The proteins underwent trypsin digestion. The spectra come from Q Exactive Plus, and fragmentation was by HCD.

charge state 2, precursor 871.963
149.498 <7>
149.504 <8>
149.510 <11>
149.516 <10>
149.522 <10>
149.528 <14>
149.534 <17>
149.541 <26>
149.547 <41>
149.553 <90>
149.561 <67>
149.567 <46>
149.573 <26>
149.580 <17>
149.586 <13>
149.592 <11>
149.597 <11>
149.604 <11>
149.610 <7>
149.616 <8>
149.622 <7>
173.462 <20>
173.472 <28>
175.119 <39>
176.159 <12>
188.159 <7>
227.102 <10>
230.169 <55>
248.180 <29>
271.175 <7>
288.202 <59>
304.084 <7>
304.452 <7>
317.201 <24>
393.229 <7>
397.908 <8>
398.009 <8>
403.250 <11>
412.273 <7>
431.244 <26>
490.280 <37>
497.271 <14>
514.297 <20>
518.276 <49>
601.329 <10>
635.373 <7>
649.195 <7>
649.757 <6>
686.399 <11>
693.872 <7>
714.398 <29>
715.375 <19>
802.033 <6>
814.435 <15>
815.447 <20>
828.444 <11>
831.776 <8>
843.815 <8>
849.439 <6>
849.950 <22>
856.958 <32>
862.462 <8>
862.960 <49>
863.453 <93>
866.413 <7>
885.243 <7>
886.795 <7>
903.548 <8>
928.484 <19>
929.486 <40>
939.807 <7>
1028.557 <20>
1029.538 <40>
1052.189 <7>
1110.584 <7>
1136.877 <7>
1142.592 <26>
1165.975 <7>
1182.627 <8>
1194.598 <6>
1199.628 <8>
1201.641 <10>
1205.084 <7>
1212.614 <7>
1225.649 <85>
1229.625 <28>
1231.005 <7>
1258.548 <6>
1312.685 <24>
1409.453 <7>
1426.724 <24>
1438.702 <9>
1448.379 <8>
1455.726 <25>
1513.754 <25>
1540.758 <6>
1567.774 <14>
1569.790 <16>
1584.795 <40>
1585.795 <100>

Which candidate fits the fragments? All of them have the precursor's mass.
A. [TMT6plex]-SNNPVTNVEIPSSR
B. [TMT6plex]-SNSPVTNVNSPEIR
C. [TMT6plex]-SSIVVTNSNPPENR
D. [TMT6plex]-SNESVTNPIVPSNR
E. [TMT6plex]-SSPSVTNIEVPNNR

B
Matching b and y ions: 5 for A, 21 for B, 3 for C, 5 for D and 3 for E.

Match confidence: secure
Matched peaks:
* 175.119 = y1
* 227.102 = int. PE
* 230.169 = whole tag
* 271.175 = y2-NH3
* 288.202 = y2
* 317.201 = b1
* 403.250 = a2
* 431.244 = b2
* 490.280 = a3
* 497.271 = y4-NH3
* 514.297 = y4
* 518.276 = b3
* 601.329 = y5
* 686.399 = a5
* 714.398 = b5
* 715.375 = y6
* 814.435 = y7
* 815.447 = b6
* 862.960 = precursor-H2O++
* 863.453 = precursor-NH3++
* 928.484 = y8
* 929.486 = b7
* 1028.557 = b8
* 1029.538 = y9
* 1110.584 = y10-H2O
* 1142.592 = b9
* 1201.641 = a10
* 1212.614 = b10-NH3
* 1225.649 = y11
* 1229.625 = b10
* 1312.685 = y12
* 1426.724 = y13
* 1438.702 = b12-NH3
* 1455.726 = b12